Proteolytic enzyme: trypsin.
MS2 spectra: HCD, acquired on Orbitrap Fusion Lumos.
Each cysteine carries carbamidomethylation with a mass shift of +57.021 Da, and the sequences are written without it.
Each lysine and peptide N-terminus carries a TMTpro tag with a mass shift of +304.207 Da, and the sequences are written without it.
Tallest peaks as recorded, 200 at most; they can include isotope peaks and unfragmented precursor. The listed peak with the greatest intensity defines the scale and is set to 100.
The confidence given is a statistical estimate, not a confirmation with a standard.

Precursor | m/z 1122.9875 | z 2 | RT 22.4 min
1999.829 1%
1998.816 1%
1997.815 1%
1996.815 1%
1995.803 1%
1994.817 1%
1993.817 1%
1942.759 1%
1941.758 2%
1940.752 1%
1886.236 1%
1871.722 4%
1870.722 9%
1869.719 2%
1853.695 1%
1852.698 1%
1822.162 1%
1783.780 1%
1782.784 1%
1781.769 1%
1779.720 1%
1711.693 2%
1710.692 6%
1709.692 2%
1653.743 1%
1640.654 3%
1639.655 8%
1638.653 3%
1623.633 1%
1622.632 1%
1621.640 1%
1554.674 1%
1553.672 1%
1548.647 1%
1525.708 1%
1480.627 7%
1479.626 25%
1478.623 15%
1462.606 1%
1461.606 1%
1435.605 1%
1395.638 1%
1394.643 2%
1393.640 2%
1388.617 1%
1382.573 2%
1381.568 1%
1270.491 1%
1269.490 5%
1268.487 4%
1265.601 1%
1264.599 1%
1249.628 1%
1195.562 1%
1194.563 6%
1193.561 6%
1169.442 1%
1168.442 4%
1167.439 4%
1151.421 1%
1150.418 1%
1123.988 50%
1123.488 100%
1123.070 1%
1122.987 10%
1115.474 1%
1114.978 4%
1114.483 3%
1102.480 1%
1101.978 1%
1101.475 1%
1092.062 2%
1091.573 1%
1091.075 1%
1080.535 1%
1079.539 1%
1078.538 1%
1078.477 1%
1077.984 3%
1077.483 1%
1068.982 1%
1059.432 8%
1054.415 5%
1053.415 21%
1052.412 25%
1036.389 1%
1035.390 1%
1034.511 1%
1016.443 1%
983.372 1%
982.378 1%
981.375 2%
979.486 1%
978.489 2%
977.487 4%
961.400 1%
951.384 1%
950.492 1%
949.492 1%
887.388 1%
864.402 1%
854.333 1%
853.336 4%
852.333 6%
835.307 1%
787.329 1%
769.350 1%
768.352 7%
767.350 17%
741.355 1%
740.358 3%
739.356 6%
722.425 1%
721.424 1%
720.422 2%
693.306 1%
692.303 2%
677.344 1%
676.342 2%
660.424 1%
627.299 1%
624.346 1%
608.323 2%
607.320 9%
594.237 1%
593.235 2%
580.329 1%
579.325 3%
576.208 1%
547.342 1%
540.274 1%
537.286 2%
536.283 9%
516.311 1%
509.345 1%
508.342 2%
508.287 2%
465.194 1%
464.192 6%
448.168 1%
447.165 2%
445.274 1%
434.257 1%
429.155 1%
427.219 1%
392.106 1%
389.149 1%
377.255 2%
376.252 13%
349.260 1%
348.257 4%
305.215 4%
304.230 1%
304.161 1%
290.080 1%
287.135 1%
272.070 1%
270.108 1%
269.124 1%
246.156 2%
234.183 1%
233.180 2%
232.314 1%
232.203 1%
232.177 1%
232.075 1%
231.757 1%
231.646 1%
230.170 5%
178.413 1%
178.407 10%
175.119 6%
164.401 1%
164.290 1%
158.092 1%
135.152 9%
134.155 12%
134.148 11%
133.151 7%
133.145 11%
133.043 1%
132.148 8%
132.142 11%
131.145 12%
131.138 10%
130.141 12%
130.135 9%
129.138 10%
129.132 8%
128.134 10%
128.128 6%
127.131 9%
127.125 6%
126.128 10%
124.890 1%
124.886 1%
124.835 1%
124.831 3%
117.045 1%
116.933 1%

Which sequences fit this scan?
ACACPLTDAECVECER (confident)

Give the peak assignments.
reporter = 126.128 | reporter = 127.125 | reporter = 127.131 | reporter = 128.128 | reporter = 128.134 | reporter = 129.132 | reporter = 129.138 | reporter = 130.135 | reporter = 130.141 | reporter = 131.138 | reporter = 131.145 | reporter = 132.142 | reporter = 132.148 | imm. C(cam) = 133.043 | reporter = 133.145 | reporter = 133.151 | reporter = 134.148 | reporter = 134.155 | reporter = 135.152 | y1-NH3 = 158.092 | y1 = 175.119 | internal CA = 232.075 | internal EC-H2O = 272.070 | y2-NH3 = 287.135 | internal EC = 290.080 | y2 = 304.161 | whole tag = 305.215 | a1 = 348.257 | a1+i = 349.260 | b1 = 376.252 | b1+i = 377.255 | internal ECV = 389.149 | internal CAC = 392.106 | internal PLTD = 427.219 | y3-NH3 = 447.165 | y3-NH3+i = 448.168 | y3 = 464.192 | y3+i = 465.194 | a2 = 508.287 | b2 = 536.283 | b2+i = 537.286 | y4-NH3 = 576.208 | a3 = 579.325 | a3+i = 580.329 | y4 = 593.235 | y4+i = 594.237 | b3 = 607.320 | b3+i = 608.323 | internal PLTDAE = 627.299 | y5 = 692.303 | y5+i = 693.306 | a4 = 739.356 | a4+i = 740.358 | b4 = 767.350 | b4+i = 768.352 | b4+2i = 769.350 | y6-NH3 = 835.307 | y6 = 852.333 | y6+i = 853.336 | y6+2i = 854.333 | b5 = 864.402 | a6 = 949.492 | a6+i = 950.492 | b6 = 977.487 | b6+i = 978.489 | b6+2i = 979.486 | y7 = 981.375 | y7+i = 982.378 | y7+2i = 983.372 | y8-NH3 = 1035.390 | y8-NH3+i = 1036.389 | y8 = 1052.412 | y8+i = 1053.415 | y8+2i = 1054.415 | b7 = 1078.538 | b7+i = 1079.539 | b7+2i = 1080.535 | precursor-NH3(2+) = 1114.483 | precursor-NH3(2+)+i = 1114.978 | precursor-NH3(2+)+2i = 1115.474 | precursor(2+) = 1122.987 | y9-NH3 = 1150.418 | y9-NH3+i = 1151.421 | y9 = 1167.439 | y9+i = 1168.442 | y9+2i = 1169.442 | b8 = 1193.561 | b8+i = 1194.563 | b8+2i = 1195.562 | b9 = 1264.599 | b9+i = 1265.601 | y10 = 1268.487 | y10+i = 1269.490 | y10+2i = 1270.491 | y11 = 1381.568 | y11+i = 1382.573 | b10 = 1393.640 | b10+i = 1394.643 | b10+2i = 1395.638 | y12-NH3 = 1461.606 | y12-NH3+i = 1462.606 | y12 = 1478.623 | y12+i = 1479.626 | y12+2i = 1480.627 | b11 = 1553.672 | b11+i = 1554.674 | y13-NH3 = 1621.640 | y13-NH3+i = 1622.632 | y13-NH3+2i = 1623.633 | y13 = 1638.653 | y14 = 1709.692 | b13 = 1781.769 | y15-NH3 = 1852.698 | y15-NH3+i = 1853.695 | y15 = 1869.719

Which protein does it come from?
Zinc finger protein 330 (ZNF330, Q9Y3S2), residues 119 to 134.